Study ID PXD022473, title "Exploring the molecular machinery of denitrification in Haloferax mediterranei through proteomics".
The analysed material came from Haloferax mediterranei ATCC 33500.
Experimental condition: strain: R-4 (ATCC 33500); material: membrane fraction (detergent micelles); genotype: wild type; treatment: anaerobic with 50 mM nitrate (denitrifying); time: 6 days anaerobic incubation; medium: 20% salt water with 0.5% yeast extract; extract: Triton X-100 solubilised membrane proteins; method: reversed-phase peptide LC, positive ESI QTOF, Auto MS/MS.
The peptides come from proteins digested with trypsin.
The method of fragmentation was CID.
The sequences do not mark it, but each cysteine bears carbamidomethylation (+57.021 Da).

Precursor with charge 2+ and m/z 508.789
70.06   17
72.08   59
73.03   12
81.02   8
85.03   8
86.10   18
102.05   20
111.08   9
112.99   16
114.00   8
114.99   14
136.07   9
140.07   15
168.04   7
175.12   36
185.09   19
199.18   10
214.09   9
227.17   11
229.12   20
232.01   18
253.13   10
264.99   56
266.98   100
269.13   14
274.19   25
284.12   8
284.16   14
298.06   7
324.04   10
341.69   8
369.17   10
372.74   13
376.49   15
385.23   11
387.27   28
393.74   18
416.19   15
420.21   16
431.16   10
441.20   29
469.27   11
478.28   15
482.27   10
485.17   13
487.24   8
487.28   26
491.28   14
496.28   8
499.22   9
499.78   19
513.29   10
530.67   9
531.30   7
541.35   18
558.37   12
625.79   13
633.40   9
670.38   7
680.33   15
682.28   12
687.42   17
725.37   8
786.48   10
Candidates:
#1 ETVEK[+43.0058]IVR: 90%
Matched intensity: 31%
Bond coverage: 5 of 7
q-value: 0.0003
From protein: Efflux protein, MATE family (matE, I3R728)
Residues: 262-269
Species: Haloferax mediterranei
Order not fixed by the main ion series: E1-T2, V3-E4
Annotated peaks:
ion	m/z
y1	175.12
y2	274.19
y3	387.27
y4	558.37
y6	786.48
y6++	393.74
y4-NH3	541.35
y5-NH3	670.38
y6-NH3++	385.23
b4-H2O	441.20
b6-H2O	725.37
a1	102.05
p-H2O++	499.78
imm V	72.08
imm L/I	86.10